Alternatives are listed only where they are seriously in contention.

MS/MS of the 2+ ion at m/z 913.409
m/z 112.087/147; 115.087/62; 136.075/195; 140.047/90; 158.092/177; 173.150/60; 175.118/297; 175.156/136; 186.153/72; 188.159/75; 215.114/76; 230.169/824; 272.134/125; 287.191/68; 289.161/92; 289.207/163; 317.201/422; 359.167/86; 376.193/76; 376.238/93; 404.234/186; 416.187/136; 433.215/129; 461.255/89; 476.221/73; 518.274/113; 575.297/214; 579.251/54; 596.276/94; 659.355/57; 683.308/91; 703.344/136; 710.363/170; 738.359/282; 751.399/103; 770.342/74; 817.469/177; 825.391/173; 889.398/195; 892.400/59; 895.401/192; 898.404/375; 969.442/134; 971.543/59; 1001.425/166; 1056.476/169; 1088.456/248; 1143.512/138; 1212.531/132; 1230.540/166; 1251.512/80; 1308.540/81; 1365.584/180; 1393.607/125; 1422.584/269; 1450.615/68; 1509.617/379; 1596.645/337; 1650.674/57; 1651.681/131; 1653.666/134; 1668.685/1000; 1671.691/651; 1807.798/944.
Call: [TMT6plex]-SSGGGYSSGSSSYGSGGR
Estimated probability: 0.99
Alternative assignments: nothing close
Modified residues: a TMT 6/10/11-plex tag on the N-terminus
Calculated monoisotopic mass: 1824.8077 Da
Explained intensity: 55%
Bonds covered: 15 of 17
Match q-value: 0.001
Source protein: Keratin, type II cytoskeletal 2 epidermal (KRT2, P35908)
Location: 527-544
Taxon: Homo sapiens
Precursor neutral mass: 1824.803 Da
Peptide ends: one end was not made by the enzyme
Order not fixed by the main ion series: S8-G9
Ions assigned:
112.087 imm R-NH3
136.075 imm Y
158.092 y1-NH3
175.118 y1
215.114 y2-NH3
230.169 intact tag
272.134 y3-NH3
289.161 y3
289.207 a1
317.201 b1
359.167 y4-NH3
376.193 y4
376.238 a2
404.234 b2
416.187 y5-NH3
433.215 y5
461.255 b3
518.274 b4
575.297 b5
579.251 y6-NH3
596.276 y6
683.308 y7
710.363 a6
738.359 b6
770.342 y8
825.391 b7
969.442 b9
1001.425 y11
1056.476 b10
1088.456 y12
1143.512 b11
1212.531 b12-H2O
1230.540 b12
1251.512 y13
1308.540 y14
1393.607 b13
1422.584 y16
1450.615 b14
1509.617 y17

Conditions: Sample from Nematostella vectensis. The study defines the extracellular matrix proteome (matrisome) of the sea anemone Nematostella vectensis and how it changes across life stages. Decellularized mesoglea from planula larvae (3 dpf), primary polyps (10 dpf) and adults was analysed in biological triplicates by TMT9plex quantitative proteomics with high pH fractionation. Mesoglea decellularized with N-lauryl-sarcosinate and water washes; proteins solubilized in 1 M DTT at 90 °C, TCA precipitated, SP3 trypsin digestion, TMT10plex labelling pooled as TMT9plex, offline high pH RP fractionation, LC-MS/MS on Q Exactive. Conditions of this sample: material: decellularized mesoglea (extracellular matrix). Protease for the digest: trypsin. Which instrument? Q Exactive.